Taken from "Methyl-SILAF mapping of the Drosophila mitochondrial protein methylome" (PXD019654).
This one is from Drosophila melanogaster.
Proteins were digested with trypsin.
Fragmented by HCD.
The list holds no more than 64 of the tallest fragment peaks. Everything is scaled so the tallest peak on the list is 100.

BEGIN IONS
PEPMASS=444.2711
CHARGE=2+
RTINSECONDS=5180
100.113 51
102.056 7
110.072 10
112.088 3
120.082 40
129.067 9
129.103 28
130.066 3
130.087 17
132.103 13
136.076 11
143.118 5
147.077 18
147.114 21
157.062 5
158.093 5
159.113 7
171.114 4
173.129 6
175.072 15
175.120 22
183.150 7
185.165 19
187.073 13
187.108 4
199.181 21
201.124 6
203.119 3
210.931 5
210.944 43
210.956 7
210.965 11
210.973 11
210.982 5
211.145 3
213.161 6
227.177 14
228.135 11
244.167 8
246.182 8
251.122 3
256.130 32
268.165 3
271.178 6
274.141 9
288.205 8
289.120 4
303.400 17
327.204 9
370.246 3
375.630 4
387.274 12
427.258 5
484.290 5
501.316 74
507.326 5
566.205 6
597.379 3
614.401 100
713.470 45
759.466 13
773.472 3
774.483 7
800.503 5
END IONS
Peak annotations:
- y1, 175.120
- y2, 288.205
- y3, 387.274
- y4, 501.316
- y5, 614.401
- y6, 713.470
- y7, 800.503
- b2, 175.072
- b3, 274.141
- y1-NH3, 158.093
- y2-NH3, 271.178
- y3-NH3, 370.246
- y4-NH3, 484.290
- y5-NH3, 597.379
- b2-H2O, 157.062
- b3-H2O, 256.130
- a2, 147.077
- internal SV-CO, 159.113
- internal VI-CO, 185.165
- internal SV, 187.108
- internal VI, 213.161
- internal IN, 228.135
- internal VIN, 327.204
- imm. R-NH3, 112.088
Best match: SSVINVLR
Probability: 99%
Elemental formula: C38H70N12O12; Calculated monoisotopic mass: 886.5236 Da; Error: +4.5 ppm; Matched intensity: 48%; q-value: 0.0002; From protein: Mitochondrial ribosome-associated GTPase 1 (CG17141, Q9VCU5); Position in protein: 156-163; Neutral mass: 886.528 Da; Stretches of unproven order: none